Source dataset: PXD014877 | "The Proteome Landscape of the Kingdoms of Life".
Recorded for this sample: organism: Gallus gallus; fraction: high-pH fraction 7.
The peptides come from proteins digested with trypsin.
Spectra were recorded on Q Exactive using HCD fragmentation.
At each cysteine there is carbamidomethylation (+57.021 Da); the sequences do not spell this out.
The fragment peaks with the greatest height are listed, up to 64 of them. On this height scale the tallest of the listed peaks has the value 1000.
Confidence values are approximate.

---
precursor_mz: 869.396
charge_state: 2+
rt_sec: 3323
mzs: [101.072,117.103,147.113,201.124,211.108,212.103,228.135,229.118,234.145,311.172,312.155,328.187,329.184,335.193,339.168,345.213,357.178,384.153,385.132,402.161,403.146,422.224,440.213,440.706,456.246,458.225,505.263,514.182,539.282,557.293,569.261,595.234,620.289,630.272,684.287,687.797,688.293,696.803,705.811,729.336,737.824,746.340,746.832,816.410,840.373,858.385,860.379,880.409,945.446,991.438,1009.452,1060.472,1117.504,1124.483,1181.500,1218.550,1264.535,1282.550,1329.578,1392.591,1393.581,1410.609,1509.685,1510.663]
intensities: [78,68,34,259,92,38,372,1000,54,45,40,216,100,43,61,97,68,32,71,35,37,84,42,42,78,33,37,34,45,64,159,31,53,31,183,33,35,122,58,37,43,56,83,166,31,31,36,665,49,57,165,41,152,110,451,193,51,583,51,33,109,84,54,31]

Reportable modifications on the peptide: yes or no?
Yes. What should be reported: oxidation on M12.

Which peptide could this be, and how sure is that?
VEVQTGDEPVDM[Oxidation]STSK
Posterior probability: 0.99

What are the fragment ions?
229.118 b2, 880.409 y8, 1282.550 y12, 1181.500 y11, 228.135 VQ internal, 201.124 a2, 328.187 b3, 1218.550 y12-CH4SO, 684.287 y6, 816.410 y8-CH4SO, 1009.452 y9, 569.261 y5, 1117.504 y11-CH4SO, 696.803 y13-H2O^2+, 1124.483 y10, 1393.581 y13-NH3, 329.184 VQT internal, 211.108 b2-H2O, 422.224 y4, 1410.609 y13, 746.832 y14-NH3^2+, 456.246 b4, 101.072 immonium Q, 357.178 EVQ internal, 557.293 b5, 339.168 EVQ-H2O internal, 705.811 y13^2+, 991.438 y9-H2O, 746.340 y14-H2O^2+, 234.145 y2, 1509.685 y14, 620.289 y6-CH4SO, 1264.535 y12-H2O, 539.282 b5-H2O, 311.172 VQT-H2O internal, 335.193 y3, 440.706 y8^2+, 312.155 PVD internal, 729.336 b7, 403.146 TGDE internal, 505.263 y5-CH4SO, 402.161 QTGD internal, 147.113 y1, 1392.591 y13-H2O, 458.225 EVQT internal, 840.373 b8-H2O, 858.385 b8

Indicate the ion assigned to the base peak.
Peak at m/z 229.118, assigned b2: the first 2 residues (VE), charge 1+.

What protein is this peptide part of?
GATA zinc finger domain containing 2A (GATAD2A, A0A1D5PFQ6, Gallus gallus), residues 72 to 87; number of other genes with the same peptide: 1.